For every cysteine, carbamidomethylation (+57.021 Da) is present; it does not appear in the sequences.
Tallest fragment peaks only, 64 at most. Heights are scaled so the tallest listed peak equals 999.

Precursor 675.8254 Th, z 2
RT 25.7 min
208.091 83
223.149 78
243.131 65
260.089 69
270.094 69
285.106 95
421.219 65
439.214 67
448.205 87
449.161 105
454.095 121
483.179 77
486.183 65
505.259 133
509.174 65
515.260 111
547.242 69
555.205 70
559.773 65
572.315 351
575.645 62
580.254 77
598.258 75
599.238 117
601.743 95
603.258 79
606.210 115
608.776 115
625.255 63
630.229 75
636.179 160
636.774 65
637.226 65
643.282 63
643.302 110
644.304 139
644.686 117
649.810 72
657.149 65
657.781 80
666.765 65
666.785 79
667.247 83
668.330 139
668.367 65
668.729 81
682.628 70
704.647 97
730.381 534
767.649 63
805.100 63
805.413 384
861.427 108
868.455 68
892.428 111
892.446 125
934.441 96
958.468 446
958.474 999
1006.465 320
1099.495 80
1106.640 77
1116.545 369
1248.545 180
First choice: YASAPMSAPQATR
Confidence in the match: firm, 99%
Could also be: none in contention
PTMs: none; Chemical formula: C57H91N17O19S; Monoisotopic mass: 1349.6398 Da; Error: -2.6 ppm; Matched intensity: 30%; Bonds covered: 6 of 12; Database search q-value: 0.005; Observed mass: 1349.636 Da; Stretches of unproven order: Y1-A2, S7-A8, P9-R13
Interpreted peaks: 572.32 y5, 730.38 y7, 861.43 y8, 958.47 y9, 515.26 y10++, 1116.55 y11, 603.26 b6-H2O

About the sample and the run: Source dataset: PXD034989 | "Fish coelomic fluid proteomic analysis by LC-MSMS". Enzyme used for proteolysis: trypsin. Spectra from timsTOF Pro.